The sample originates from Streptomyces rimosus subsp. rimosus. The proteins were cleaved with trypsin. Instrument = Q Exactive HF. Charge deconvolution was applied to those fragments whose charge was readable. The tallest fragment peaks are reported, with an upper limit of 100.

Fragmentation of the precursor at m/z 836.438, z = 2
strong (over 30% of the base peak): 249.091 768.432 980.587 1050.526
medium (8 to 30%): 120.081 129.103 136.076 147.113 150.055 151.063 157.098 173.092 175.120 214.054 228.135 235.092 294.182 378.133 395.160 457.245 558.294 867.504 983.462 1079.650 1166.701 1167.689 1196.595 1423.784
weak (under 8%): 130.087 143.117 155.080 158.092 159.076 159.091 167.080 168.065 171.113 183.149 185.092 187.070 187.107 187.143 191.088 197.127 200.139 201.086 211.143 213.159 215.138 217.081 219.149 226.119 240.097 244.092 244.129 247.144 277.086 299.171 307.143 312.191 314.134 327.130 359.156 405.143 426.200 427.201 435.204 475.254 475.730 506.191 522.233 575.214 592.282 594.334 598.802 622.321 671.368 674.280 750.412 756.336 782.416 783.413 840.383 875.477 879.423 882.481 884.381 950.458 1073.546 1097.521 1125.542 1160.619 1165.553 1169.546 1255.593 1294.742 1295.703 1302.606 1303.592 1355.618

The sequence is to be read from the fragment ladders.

Charge 2+ and m/z 836.438 put the neutral mass of the precursor at 1670.861 Da.

y series, read from the C-terminus, starting from water plus a proton (19.018):
y1 147.113: +128.095 = K
y2 294.182: +147.069 = F
y3 457.245: +163.063 = Y
y4 558.294: +101.049 = T
y6 768.432: +210.138 = a gap that could be L/I + P
y7 867.504: +99.072 = V
y8 980.587: +113.083 = L/I
y9 1079.650: +99.063 = V
y11 1294.742: +215.092 = a gap that could be N + T, or Q + S
y12 1423.784: +129.042 = E
Intact peptide (MH+) less the final y ion: 248.08 = a gap that could be M(+15.99) + T

b ions: N-terminus first, starting mass one proton (1.007):
b2 249.091: +248.084 = a gap that could be M(+15.99) + T
b3 378.133: +129.042 = E
b4 506.191: +128.058 = Q

From b 506.191, y 1079.650 and the neutral mass: 87.03 = S

Result: (248.084 Da)EQSVLV(210.138 Da)TYFK, incomplete where a mass is shown. L = Leu or Ile.

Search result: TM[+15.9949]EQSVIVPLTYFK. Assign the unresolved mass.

248.084 = TM[+15.9949] (calculated 248.083)
210.138 = PL (calculated 210.137)
The whole peptide comes to 1670.859 Da, against 1670.861 measured.

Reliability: very high, 99%
Peak labels:
y6 768.43
b2 249.09
y8 980.59
y7 867.50
immonium F 120.08
y2 294.18
y1-18 129.10
b3 378.13
y3 457.25
y4 558.29
y12 1423.78
immonium Y 136.08
y1 147.11
y9 1079.65
internal-PLT 312.19
internal-PLTY 475.25
b4 506.19
b3-64 314.13
b2-64 185.09
internal-PL-28 183.15
internal-M[+15.9949]E 277.09
y1-17 130.09
internal-PLTYF 622.32
internal-VP 197.13
internal-PL 211.14
internal-LT 215.14
y11 1294.74
b6-18 674.28
internal-M[+15.9949]EQ 405.14
b5-18 575.21
internal-VI 213.16
internal-LT-28 187.14
internal-SV 187.11